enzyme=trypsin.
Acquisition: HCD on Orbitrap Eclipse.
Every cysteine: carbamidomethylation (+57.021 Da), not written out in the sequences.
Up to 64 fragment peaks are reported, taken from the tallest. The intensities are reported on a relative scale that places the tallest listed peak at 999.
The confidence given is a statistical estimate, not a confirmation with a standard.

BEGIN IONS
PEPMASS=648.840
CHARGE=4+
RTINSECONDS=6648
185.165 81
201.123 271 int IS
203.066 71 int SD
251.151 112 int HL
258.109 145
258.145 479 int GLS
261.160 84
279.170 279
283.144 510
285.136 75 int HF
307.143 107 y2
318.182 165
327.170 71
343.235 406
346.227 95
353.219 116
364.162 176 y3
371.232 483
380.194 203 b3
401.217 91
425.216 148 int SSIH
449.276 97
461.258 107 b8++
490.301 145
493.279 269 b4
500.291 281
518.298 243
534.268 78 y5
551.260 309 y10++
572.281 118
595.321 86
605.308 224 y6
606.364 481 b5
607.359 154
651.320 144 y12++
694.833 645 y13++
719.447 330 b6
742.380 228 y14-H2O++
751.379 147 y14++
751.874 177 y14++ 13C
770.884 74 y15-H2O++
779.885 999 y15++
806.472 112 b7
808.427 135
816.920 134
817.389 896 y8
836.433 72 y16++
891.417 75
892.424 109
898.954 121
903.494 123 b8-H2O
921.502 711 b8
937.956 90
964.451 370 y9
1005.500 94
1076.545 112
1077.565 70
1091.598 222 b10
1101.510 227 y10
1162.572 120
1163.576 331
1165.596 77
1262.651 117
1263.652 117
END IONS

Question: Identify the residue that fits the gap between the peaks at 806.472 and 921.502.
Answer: The spacing comes out at 115.030. That corresponds to aspartate (D), residue mass 115.027.

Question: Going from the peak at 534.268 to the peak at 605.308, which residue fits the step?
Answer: They sit 71.040 apart, and that matches alanine (A) (residue mass 71.037).

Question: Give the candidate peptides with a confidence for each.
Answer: LEHLLISDIGLSSIHFPDAGIGCK
ID confidence: 0.99

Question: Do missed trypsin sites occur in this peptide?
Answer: There are none.

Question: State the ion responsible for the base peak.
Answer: m/z 779.885 is labelled y15++, which refers to the last 15 residues (GLSSIHFPDAGIGCK), charge 2+.

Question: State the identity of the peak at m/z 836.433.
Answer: The peak at m/z 836.433 is y16++: the last 16 residues (IGLSSIHFPDAGIGCK), charge 2+.